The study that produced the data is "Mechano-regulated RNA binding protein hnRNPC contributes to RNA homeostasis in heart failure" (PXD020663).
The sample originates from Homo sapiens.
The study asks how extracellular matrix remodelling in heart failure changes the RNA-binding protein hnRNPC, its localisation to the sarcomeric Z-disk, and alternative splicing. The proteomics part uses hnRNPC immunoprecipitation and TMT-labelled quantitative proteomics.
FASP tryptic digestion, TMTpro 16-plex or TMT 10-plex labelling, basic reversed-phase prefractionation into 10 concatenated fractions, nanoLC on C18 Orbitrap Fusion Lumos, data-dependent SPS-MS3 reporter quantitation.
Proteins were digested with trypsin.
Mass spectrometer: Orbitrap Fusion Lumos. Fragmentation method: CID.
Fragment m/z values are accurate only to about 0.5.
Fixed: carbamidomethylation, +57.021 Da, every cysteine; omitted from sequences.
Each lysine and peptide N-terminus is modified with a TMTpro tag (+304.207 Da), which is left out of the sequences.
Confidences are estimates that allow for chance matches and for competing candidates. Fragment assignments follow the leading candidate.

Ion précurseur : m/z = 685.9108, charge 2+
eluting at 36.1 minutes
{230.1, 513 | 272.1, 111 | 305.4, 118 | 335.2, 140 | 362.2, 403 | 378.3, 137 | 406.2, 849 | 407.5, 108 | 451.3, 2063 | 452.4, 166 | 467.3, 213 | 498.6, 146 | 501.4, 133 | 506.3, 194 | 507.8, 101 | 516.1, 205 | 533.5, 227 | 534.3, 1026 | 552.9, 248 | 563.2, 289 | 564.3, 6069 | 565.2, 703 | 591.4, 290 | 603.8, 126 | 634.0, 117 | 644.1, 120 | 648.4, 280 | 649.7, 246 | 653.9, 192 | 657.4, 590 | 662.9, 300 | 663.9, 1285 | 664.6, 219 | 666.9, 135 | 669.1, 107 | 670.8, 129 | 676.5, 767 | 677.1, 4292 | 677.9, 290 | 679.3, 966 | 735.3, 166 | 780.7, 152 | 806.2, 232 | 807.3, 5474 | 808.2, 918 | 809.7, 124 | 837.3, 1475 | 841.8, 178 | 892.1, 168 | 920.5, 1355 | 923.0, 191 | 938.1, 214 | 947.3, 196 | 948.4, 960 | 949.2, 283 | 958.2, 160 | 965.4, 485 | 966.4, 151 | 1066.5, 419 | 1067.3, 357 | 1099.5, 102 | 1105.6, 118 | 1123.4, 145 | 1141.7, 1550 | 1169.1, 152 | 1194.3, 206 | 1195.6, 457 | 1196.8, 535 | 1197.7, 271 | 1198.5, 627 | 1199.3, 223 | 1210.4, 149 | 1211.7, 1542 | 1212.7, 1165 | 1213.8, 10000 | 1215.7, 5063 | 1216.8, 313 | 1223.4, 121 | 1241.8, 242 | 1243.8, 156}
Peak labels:
451.3: y1+ +K
564.3: y2+ +L
679.3: y3+ +D
837.3: y5+ +GT
965.4: y6+ +Q
406.2: b1+ +T
534.3: b2+ +Q
807.3: b5+ +GTD
920.5: b6+ +L
948.4: y6-NH3+
516.1: b2-H2O+
563.2: a3+
677.1: parent-H2O++
452.4: y1+ isotope
565.2: y2+ isotope
808.2: b5+ isotope
949.2: y6-NH3+ isotope
966.4: y6+ isotope
Proposed peptide: TQGTDLK, 98%
Modifications: only the fixed ones
Intensity explained: 45%
Cleavages seen: 5 of 6
Source protein: Muscular LMNA-interacting protein (MLIP, Q5VWP3)
Taxon: Homo sapiens
Neutral mass: 1369.807 Da
Order not fixed by the main ion series: G3-T4